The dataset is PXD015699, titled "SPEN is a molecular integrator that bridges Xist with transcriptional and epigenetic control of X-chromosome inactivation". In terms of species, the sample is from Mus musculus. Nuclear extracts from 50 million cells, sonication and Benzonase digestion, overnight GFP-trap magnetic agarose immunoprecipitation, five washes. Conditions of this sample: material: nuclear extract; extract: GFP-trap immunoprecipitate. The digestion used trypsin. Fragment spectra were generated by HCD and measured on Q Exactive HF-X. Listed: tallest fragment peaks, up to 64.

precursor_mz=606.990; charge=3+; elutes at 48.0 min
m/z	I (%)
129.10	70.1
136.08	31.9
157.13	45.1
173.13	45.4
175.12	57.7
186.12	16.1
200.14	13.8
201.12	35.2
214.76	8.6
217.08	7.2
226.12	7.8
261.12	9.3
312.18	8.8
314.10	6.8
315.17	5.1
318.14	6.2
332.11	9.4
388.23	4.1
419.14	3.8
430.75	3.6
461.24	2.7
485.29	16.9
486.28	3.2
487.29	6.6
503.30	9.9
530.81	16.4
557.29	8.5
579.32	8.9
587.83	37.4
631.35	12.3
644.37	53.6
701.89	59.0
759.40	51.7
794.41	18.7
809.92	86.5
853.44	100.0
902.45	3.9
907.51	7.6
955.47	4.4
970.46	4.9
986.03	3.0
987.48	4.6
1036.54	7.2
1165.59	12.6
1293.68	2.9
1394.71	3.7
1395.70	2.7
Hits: {"LSTDDLNSLIAHAHRR": 0.99}
Bonds covered: 10 of 15
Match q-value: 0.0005
Protein match: MICOS complex subunit Mic60 (Immt, Q8CAQ8)
Residues: 395-410
Species: Mus musculus
Order not shown by the fragments: I10-R15
Peak identities: {"y1": 175.12, "y7++": 430.75, "y8++": 487.29, "y9++": 530.81, "y10++": 587.83, "y11++": 644.37, "y12++": 701.89, "y13++": 759.40, "y14++": 809.92, "y15++": 853.44, "b2": 201.12, "y10-NH3++": 579.32, "a2": 173.13, "TD internal": 217.08, "TDD-H2O internal": 314.10, "LNS internal": 315.17, "TDD internal": 332.11, "STDD internal": 419.14}